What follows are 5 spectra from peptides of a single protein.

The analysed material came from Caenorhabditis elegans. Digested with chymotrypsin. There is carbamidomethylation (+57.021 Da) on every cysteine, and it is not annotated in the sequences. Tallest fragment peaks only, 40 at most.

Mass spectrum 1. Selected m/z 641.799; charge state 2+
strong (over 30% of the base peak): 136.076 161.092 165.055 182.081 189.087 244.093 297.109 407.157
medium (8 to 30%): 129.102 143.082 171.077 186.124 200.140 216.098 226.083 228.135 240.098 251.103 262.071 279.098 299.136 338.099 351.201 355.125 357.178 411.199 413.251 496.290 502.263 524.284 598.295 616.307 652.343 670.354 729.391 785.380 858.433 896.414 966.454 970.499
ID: TSQGKNIEQDY
Estimated probability: 99%
Close rivals: none in contention
Identified fragments: 136.08 (Imm-Y), 161.09 (a2+), 171.08 (b2-H2O+), 182.08 (y1+), 186.12 (internal GK), 189.09 (b2+), 200.14 (internal NI-CO), 216.10 (internal SQ), 228.14 (internal NI), 244.09 (internal QD), 279.10 (y2-H2O+), 297.11 (y2+), 299.14 (b3-H2O+), 357.18 (internal NIE), 407.16 (y3-H2O+), 413.25 (internal GKNI), 502.26 (b5+), 598.30 (b6-H2O+), 616.31 (b6+), 729.39 (b7+), 858.43 (b8+), 966.45 (y8+)

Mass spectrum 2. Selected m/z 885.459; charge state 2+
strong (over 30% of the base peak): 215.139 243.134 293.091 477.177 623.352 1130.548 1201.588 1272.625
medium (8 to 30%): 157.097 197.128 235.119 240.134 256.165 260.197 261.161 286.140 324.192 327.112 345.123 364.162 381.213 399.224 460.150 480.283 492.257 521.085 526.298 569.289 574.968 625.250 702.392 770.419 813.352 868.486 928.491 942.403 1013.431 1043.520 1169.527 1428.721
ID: ELVGVAASDASFPHEKL
Estimated probability: 99%
Close rivals: none in contention
Identified fragments: 157.10 (internal VG), 215.14 (a2+), 235.12 (internal PH), 243.13 (b2+), 256.17 (internal VGV), 260.20 (y2+), 324.19 (b3-H2O+), 364.16 (internal PHE), 381.21 (b4-H2O+), 399.22 (b4+), 480.28 (b5-H2O+), 492.26 (internal PHEK), 526.30 (y4+), 623.35 (y5+), 770.42 (y6+), 928.49 (y8+), 1043.52 (y9+), 1130.55 (y10+), 1201.59 (y11+), 1272.63 (y12+), 1428.72 (y14+)

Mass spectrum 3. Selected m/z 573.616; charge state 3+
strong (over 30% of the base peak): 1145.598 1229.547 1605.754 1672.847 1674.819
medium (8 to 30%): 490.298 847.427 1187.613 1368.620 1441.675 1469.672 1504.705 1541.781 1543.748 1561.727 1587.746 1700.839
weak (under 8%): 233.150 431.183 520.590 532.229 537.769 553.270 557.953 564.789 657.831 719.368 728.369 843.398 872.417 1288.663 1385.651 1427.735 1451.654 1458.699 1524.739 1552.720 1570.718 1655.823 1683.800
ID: CNRTPSRQNDRTTL
Estimated probability: 99%
Close rivals: none in contention
Identified fragments: 233.15 (y2+), 431.18 (b3+), 490.30 (y4+), 532.23 (b4+), 719.37 (y6+), 847.43 (y7+), 872.42 (b7+), 1187.61 (y10+), 1229.55 (b10+), 1288.66 (y11+), 1368.62 (b11-NH3+), 1385.65 (b11+), 1427.74 (y12-NH3+), 1469.67 (b12-NH3+), 1541.78 (y13-NH3+), 1570.72 (b13-NH3+), 1587.75 (b13+)

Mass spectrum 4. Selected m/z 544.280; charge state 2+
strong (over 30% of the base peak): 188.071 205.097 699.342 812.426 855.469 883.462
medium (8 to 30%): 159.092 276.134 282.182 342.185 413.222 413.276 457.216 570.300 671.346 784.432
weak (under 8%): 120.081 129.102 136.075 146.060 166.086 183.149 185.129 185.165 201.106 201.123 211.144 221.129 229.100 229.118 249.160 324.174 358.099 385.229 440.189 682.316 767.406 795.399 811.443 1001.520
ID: RNADIELAW
Estimated probability: 99%
Close rivals: none in contention
Identified fragments: 159.09 (Imm-W), 185.13 (internal LA), 201.12 (internal DI-CO), 205.10 (y1+), 229.12 (internal DI), 276.13 (y2+), 324.17 (b3-H2O+), 342.19 (b3+), 440.19 (b4-NH3+), 457.22 (b4+), 570.30 (b5+), 671.35 (a6+), 682.32 (b6-NH3+), 699.34 (b6+), 784.43 (a7+), 795.40 (b7-NH3+), 812.43 (b7+), 855.47 (a8+), 883.46 (b8+)

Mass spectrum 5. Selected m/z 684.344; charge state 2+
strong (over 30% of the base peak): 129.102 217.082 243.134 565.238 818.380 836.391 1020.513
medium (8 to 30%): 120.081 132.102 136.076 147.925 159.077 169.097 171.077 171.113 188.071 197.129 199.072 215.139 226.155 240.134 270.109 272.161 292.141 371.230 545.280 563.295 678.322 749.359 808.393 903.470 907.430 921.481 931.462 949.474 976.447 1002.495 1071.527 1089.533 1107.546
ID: LGTPGHGSEIASEL
Estimated probability: 98%
Close rivals: none in contention
Identified fragments: 132.10 (y1+), 159.08 (internal GT), 171.11 (b2+), 199.07 (internal SE-H2O), 217.08 (internal SE), 243.13 (y2-H2O+), 272.16 (b3+), 292.14 (internal PGH), 545.28 (b6-H2O+), 563.30 (b6+), 565.24 (internal PGHGSE), 808.39 (a9+), 818.38 (b9-H2O+), 836.39 (b9+), 921.48 (a10+), 931.46 (b10-H2O+), 949.47 (b10+), 1002.50 (b11-H2O+), 1020.51 (b11+), 1089.53 (b12-H2O+), 1107.55 (b12+)

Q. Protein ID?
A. Acyl-CoA dehydrogenase family member 9, mitochondrial (acdh-13, H2KYN3).

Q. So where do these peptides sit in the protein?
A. LGTPGHGSEIASEL (286-299), CNRTPSRQNDRTTL (326-339), ELVGVAASDASFPHEKL (402-418), TSQGKNIEQDY (512-522), RNADIELAW (554-562).

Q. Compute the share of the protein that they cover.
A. Coverage = 65/617 residues = 11%.